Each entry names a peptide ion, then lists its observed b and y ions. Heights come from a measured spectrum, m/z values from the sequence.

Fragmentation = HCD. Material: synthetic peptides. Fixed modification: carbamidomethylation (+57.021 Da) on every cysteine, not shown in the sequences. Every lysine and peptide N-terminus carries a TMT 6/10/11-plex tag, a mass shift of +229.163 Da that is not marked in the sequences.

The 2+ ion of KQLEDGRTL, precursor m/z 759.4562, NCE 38
233.150 6 y2
389.251 1 y3
446.272 100 y4
479.310 3 b4(2+)
536.824 18 b5(2+)
561.299 12 y5
565.335 3 b6(2+)
587.428 13 b1
643.385 24 b7(2+)
690.342 3 y6
693.909 6 b8(2+)
715.487 6 b2
803.426 3 y7
828.571 4 b3
931.484 5 y8
957.613 11 b4
1072.640 54 b5

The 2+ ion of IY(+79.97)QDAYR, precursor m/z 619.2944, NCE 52
175.119 100 y1
338.182 11 y2
343.254 45 b1
409.219 50 y3
524.246 5 y4
586.284 24 b2
652.305 2 y5
714.343 8 b3
829.369 20 b4

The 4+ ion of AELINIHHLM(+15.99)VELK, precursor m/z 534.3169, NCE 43
245.184 1 y2(2+)
301.207 16 b1
376.276 81 y1
386.559 1 b8(3+)
424.254 1 b9(3+)
430.250 100 b2
473.266 2 b10(3+)
489.360 61 y2
510.806 21 b7(2+)
543.334 71 b3
557.828 5 y7(2+)
579.335 26 b8(2+)
618.402 19 y3
635.877 9 b9(2+)
656.418 15 b4
709.395 6 b10(2+)
717.471 9 y4
770.461 23 b5
864.506 2 y5
883.545 15 b6
977.590 1 y6
1020.604 10 b7

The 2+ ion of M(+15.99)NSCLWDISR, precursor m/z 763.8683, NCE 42
175.119 63 y1
262.151 16 y2
375.235 100 y3
377.206 2 b1
490.262 10 y4
491.249 3 b2
578.281 2 b3
676.341 7 y5
738.311 4 b4
789.425 10 y6
851.395 3 b5
949.456 3 y7
1036.488 3 y8
1037.475 2 b6
1150.531 8 y9